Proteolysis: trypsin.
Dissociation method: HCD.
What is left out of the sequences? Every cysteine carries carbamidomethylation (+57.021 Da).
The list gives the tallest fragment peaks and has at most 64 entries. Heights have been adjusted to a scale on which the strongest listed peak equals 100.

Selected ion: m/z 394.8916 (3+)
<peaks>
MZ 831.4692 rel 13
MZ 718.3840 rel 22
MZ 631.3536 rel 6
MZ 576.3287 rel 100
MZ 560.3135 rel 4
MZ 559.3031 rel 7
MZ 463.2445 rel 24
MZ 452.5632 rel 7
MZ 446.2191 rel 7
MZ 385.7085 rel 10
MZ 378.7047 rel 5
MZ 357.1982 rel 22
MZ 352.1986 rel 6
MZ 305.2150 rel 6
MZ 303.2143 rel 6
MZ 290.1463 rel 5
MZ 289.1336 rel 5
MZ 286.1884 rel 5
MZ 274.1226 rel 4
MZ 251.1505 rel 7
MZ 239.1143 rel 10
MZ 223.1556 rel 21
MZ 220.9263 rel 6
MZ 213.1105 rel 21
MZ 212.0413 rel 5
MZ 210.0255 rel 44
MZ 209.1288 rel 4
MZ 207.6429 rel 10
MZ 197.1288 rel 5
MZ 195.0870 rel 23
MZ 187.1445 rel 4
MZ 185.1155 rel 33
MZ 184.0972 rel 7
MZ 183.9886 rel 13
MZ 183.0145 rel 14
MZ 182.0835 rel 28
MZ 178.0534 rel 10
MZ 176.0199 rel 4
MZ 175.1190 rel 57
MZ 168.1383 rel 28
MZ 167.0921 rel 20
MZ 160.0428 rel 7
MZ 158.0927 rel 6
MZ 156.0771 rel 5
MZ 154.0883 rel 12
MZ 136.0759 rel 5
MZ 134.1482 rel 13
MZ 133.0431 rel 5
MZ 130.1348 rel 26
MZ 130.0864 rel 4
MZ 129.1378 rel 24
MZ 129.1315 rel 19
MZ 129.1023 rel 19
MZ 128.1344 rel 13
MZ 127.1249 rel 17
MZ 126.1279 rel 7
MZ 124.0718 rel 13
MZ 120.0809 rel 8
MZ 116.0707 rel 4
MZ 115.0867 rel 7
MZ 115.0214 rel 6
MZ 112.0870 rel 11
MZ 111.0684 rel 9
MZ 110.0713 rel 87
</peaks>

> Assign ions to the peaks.
immonium H (110.0713) | y1+ (175.1190) | y6+ (718.3840) | y9+++ (357.1982) | y7+ (831.4692) | immonium R-NH3 (112.0870) | y1-NH3+ (158.0927) | b3+ (352.1986) | y5+ (631.3536) | y2+ (303.2143) | b2-H2O+ (197.1288) | y2-NH3+ (286.1884) | y4+ (560.3135) | a2+ (187.1445)

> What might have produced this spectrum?
ITHISAEQKR - firm, 99%